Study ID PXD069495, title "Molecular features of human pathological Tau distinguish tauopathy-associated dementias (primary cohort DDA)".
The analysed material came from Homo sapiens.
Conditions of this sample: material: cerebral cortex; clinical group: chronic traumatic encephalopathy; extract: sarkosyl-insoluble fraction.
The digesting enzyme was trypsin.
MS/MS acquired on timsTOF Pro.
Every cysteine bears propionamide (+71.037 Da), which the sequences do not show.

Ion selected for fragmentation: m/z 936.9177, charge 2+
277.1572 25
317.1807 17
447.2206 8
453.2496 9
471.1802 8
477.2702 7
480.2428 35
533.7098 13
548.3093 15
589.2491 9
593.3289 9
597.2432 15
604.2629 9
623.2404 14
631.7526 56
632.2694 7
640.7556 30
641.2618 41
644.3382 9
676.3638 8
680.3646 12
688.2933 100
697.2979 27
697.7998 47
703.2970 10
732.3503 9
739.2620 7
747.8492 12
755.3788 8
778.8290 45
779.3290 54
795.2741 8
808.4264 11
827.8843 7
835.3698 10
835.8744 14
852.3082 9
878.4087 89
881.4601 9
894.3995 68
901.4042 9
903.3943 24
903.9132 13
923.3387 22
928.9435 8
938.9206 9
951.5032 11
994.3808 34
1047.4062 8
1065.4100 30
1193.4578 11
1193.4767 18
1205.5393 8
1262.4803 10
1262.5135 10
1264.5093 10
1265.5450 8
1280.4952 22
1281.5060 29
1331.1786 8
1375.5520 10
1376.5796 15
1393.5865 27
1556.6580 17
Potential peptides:
* YEGSGEDGGAAAQSLYIAN	99%
Modified residues: none; Mass error: +1.9 ppm; Matched intensity: 29%; Backbone bonds with an ion: 10 of 18; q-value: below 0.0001; Protein: Fructose-bisphosphate aldolase C (ALDOC, P09972); Protein positions: 343-361; Termini: one end was not made by the enzyme; Order taken from the database: Y1-E6, D7-G8, I17-N19
What each peak is:
y3+ +IAN	317.18
y4+ +Y	480.24
y5+ +L	593.33
y6+ +S	680.36
y7+ +Q	808.43
b6+	623.24
b8+ +DG	795.27
b9+ +G	852.31
b10+ +A	923.34
b11+ +A	994.38
b12+ +A	1065.41
b13+ +Q	1193.48
b14+ +S	1280.50
b15+ +L	1393.59
b16+ +Y	1556.66
b12-H2O+	1047.41
b14-H2O+	1262.48
b15-H2O+	1375.55
b15-NH3+	1376.58
int. SLYI	477.27
b14+ 13C	1281.51